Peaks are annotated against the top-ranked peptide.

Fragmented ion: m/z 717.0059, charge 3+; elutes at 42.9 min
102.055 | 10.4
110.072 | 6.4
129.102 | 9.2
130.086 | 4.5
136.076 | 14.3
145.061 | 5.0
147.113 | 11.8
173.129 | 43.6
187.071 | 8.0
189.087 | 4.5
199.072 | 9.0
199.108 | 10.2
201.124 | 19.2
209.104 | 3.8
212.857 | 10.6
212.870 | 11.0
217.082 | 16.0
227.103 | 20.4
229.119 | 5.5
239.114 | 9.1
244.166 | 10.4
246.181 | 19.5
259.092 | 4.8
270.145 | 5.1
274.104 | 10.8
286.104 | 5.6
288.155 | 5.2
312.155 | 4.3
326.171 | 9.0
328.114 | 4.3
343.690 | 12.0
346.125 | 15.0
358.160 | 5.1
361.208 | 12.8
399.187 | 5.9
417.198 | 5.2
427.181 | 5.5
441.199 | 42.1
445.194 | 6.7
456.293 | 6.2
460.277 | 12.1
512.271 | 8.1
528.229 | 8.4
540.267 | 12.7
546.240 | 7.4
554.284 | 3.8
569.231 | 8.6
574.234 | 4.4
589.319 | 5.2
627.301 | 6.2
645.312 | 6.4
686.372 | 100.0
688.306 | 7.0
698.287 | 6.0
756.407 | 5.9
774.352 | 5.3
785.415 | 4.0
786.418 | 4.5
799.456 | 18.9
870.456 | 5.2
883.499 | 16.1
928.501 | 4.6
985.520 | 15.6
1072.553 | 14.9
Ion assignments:
- y1 +K, 147.113
- y2 +V, 246.181
- y3 +D, 361.208
- y4 +V, 460.277
- y5 +E, 589.319
- y6 +P, 686.372
- y6^2, 343.690
- y7 +L, 799.456
- y8 +E, 928.501
- y9 +G, 985.520
- y10 +S, 1072.553
- b2 +SL, 201.124
- b3 +S, 288.155
- b4 +E, 417.198
- b5 +E, 546.240
- b6 +V, 645.312
- b7 +E, 774.352
- y1-H2O, 129.102
- y1-NH3, 130.086
- b3-H2O, 270.145
- b4-H2O, 399.187
- b5-H2O, 528.229
- b6-H2O, 627.301
- a2, 173.129
- int. SG, 145.061
- int. GE, 187.071
- int. SE-CO, 189.087
- int. SE-H2O, 199.072
- int. PE-CO, 199.108
- int. SE, 217.082
- int. PE, 227.103
- int. EV, 229.119
- int. EE, 259.092
- int. ESG, 274.104
- int. PEV, 326.171
- int. SEE-H2O, 328.114
- int. SEE, 346.125
- int. EEV, 358.160
- int. PEVD, 441.199
- int. SEEV, 445.194
- int. PEVDV, 540.267
- immonium E, 102.055
Assignment: SLSEEVESSESGELPEVDVK (prob. 0.99)
PTMs: none
Molecular formula: C89H145N21O40
Theoretical neutral mass: 2147.9958 Da
Precursor error: +0.0 ppm
Explained intensity: 78%
Cleavages seen: 16 of 19
Protein match: A-kinase anchor protein 11 (AKAP11, Q9UKA4)
Measured neutral mass: 2147.996 Da
Stretches of unproven order: S1-L2, S8-E10

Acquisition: Monoclonal antibodies were used to immunoprecipitate their target proteins from cell culture extracts, maize or zebrafish tissue lysates. The specific bands, identified by comparison with a negative antibody control on SDS-PAGE and Western blot, were excised and analysed by LC-MS/MS to identify the antigen. Proteins were proteolysed with trypsin. Frag. method: HCD.